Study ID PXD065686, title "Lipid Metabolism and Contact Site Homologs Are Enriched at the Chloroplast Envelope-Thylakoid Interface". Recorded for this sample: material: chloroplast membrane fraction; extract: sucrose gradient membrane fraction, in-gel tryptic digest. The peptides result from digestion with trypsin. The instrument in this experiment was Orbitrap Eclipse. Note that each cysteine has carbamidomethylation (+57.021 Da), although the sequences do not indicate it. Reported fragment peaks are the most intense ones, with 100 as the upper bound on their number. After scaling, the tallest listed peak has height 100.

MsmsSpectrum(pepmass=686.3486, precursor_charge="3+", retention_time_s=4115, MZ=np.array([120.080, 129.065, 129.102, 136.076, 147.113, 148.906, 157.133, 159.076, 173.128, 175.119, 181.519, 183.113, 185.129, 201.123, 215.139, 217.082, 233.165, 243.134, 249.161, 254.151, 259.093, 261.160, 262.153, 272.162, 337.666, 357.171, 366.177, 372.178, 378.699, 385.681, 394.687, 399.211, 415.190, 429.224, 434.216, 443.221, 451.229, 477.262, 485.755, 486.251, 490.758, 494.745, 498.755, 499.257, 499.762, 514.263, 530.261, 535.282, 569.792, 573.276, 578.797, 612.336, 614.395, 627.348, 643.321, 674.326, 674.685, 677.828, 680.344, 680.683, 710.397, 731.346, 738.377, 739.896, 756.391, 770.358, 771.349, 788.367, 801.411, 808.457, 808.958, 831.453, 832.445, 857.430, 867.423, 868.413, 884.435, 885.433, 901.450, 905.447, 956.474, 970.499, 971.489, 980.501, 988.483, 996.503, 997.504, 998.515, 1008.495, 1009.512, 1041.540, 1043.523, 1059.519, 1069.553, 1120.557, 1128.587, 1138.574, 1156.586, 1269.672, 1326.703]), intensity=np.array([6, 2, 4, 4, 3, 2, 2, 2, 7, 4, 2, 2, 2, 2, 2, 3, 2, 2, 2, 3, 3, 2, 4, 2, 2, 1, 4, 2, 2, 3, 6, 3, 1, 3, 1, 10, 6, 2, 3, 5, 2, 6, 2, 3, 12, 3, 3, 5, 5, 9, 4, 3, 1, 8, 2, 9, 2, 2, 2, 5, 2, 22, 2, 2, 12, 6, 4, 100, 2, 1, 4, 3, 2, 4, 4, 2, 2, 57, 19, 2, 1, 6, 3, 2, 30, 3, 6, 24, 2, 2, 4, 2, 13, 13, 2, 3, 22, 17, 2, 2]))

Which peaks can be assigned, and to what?
175.119 (y1 +R); 262.153 (y2 +S); 399.211 (y3 +H); 573.276 (y5 +SS); 674.326 (y6 +T); 337.666 (y6^2); 731.346 (y7 +G); 366.177 (y7^2); 788.367 (y8 +G); 394.687 (y8^2); 901.450 (y9 +L); 451.229 (y9^2); 988.483 (y10 +S); 494.745 (y10^2); 1059.519 (y11 +A); 530.261 (y11^2); 415.190 (b3 +ERE); 514.263 (b4 +V); 627.348 (b5 +L); 756.391 (b6 +E); 378.699 (b6^2); 885.433 (b7 +E); 443.221 (b7^2); 998.515 (b8 +L); 499.762 (b8^2); 1069.553 (b9 +A); 535.282 (b9^2); 1156.586 (b10 +S); 578.797 (b10^2); 1269.672 (b11 +L); 1326.703 (b12 +G); 357.171 (y7-H2O^2); 770.358 (y8-H2O); 385.681 (y8-H2O^2); 738.377 (b6-H2O); 867.423 (b7-H2O); 868.413 (b7-NH3); 434.216 (b7-H2O^2); 980.501 (b8-H2O); 490.758 (b8-H2O^2); 1138.574 (b10-H2O); 569.792 (b10-H2O^2); 1128.587 (a10); 680.344 (prec-H2O^3); 157.133 (int(LA-CO)); 159.076 (int(AS)); 173.128 (int(SL-CO)); 183.113 (int(SL-H2O)); 185.129 (int(LA)); 201.123 (int(SL)); 215.139 (int(LE-CO)); 243.134 (int(LE)); 254.151 (int(LAS-H2O)); 259.093 (int(EE)); 272.162 (int(LAS)); 372.178 (int(LEE))

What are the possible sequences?
EREVLEELASLGGTSSHSR
Confidence: 0.98
Could also be: none close

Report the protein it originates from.
DnaJ homologue (P92424, Pisum sativum), residues 416 to 434 (not unique: other genes encoding it, 1).

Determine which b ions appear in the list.
b3, b4, b5, b6, b7, b8, b9, b10, b11 and b12.